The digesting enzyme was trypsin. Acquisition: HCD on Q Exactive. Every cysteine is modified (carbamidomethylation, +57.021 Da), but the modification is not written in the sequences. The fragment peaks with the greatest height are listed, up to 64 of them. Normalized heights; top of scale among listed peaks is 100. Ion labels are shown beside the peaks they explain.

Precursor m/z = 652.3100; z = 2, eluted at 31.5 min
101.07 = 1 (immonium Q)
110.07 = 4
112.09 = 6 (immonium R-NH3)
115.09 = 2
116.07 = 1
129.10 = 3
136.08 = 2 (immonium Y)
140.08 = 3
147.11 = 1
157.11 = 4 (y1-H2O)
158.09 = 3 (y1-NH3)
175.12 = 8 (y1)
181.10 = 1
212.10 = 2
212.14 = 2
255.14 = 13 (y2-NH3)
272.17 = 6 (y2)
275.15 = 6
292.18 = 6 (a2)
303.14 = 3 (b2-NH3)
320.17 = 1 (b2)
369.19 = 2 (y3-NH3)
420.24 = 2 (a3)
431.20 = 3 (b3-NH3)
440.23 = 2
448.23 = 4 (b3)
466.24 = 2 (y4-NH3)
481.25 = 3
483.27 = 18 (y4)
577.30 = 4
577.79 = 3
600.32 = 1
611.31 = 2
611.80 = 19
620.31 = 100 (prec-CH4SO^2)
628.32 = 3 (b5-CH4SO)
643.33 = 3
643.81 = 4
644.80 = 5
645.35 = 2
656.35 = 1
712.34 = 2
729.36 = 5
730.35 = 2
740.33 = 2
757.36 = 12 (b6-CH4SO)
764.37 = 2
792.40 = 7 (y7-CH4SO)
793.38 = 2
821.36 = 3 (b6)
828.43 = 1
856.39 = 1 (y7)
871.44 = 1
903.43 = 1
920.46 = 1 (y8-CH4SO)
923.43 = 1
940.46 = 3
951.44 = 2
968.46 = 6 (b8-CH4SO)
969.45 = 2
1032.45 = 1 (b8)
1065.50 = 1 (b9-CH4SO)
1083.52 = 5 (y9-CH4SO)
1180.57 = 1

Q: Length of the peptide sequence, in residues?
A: 10 residues in total.

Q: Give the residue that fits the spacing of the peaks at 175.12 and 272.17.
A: Measured gap 97.05 versus residue mass 97.05: a match to proline (P).

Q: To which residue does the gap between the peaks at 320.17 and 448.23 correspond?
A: Observed difference: 128.06. Matching residue: glutamine (Q). Residue mass: 128.06.

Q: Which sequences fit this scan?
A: RYQPM(+15.99)EPNPR
Chance of being right: 0.99
Close rivals: none

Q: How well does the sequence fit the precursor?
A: Taking 652.3142 as the calculated m/z, the error equals -6.5 ppm.

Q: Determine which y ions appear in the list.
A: y1, y2, y4 and y7.